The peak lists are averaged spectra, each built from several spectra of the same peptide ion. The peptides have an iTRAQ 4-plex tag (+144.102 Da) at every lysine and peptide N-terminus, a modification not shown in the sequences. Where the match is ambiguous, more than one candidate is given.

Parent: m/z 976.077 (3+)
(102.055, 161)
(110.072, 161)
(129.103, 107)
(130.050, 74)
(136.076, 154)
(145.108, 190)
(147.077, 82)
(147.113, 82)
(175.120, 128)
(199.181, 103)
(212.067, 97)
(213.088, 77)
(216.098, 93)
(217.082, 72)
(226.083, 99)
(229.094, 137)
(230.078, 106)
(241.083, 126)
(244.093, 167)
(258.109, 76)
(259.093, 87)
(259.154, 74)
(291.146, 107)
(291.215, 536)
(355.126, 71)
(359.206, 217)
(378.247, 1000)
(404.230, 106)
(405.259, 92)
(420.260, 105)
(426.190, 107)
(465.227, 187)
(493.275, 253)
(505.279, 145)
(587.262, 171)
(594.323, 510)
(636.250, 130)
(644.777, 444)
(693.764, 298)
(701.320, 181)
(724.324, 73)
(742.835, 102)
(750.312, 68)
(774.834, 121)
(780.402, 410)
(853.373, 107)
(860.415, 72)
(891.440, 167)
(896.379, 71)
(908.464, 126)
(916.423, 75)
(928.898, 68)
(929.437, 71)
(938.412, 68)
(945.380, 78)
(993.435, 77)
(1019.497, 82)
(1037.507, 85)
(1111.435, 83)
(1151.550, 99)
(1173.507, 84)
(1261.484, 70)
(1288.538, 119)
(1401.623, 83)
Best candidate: VDTRES(ph)DEDDLM(ox)ENEQWTDSK
How sure: 0.75
Alternative assignments: VDT(ph)RESDEDDLM(ox)ENEQWTDSK, probability 0.20
Too few site-determining ions to place the modification firmly.
Identified fragments for the first candidate: 378.25 [y2], 291.22 [y1], 594.32 [y4], 644.78 [b10-H3PO4^2+], 780.40 [y5], 693.76 [b10^2+], 493.28 [y3], 359.21 [b2], 145.11 [intact tag], 465.23 [b7-H3PO4^2+], 701.32 [b11-H3PO4^2+], 587.26 [b9-H3PO4^2+], 244.09 [int EN], 891.44 [y6-NH3], 102.06 [imm. E], 636.25 [b9^2+], 908.46 [y6], 774.83 [b12-H3PO4^2+], 1288.54 [b10-H3PO4], 226.08 [int EN-H2O], 1151.55 [y8], 216.10 [int EN-CO], 1037.51 [y7], 1173.51 [b9-H3PO4], 1401.62 [b11-H3PO4], 1019.50 [y7-H2O], 258.11 [int EQ], 217.08 [int DT], 896.38 [b14-H3PO4^2+], 750.31 [b11^2+]

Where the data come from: Sample source (organism): Plasmodium falciparum. Fragmentation: HCD.